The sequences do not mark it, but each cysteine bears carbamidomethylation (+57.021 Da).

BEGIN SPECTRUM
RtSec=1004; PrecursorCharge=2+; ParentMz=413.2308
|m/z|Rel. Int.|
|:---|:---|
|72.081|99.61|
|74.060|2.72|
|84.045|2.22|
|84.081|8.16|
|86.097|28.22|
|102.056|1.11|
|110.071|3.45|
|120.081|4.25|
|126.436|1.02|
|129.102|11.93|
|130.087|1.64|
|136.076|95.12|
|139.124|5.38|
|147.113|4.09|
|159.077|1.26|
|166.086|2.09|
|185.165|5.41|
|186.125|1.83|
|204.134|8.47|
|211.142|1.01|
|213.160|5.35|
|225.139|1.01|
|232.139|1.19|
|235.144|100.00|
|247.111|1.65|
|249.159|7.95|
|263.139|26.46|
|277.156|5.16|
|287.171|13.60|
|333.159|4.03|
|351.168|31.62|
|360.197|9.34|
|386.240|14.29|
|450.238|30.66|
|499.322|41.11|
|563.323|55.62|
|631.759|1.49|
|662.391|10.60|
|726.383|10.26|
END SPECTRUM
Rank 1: VYIVM[Oxidation]GK [almost certain, 99%]
PTMs: oxidation on M5 | Calculated mass: 824.4466 Da | Matched intensity: 96% | Cleavages seen: 6 of 6 | From protein: Uncharacterized protein (SMACR_07559, A0A8S8ZYA4) | Location: 190-196 | Taxon: Sordaria macrospora | Measured neutral mass: 824.447 Da | Stretches of unproven order: none
Fragment assignments: 72.08 = immonium V, 84.08 = immonium K-NH3, 86.10 = immonium L/I, 129.10 = y1-H2O, 130.09 = y1-NH3, 136.08 = immonium Y, 147.11 = y1, 185.17 = int IV-CO, 186.13 = y2-H2O, 204.13 = y2, 213.16 = int IV, 235.14 = a2, 247.11 = int VM[Oxidation], 249.16 = int YI-CO, 263.14 = b2, 277.16 = int YI, 287.17 = y3-CH4SO, 333.16 = y3-H2O, 351.17 = y3, 360.20 = int IVM[Oxidation], 386.24 = y4-CH4SO, 450.24 = y4, 499.32 = y5-CH4SO, 563.32 = y5, 662.39 = y6-CH4SO, 726.38 = y6

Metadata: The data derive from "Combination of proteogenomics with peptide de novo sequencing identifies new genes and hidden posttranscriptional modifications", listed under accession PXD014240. Taxon: Sordaria macrospora. Conditions of this sample: strain: R19027 (wild type); genotype: wild type; genome: PRJNA391581; material: mycelium; time: 7 days; medium: BMM liquid medium; method: trypsin digestion, pH 8. Protease for the digest: trypsin.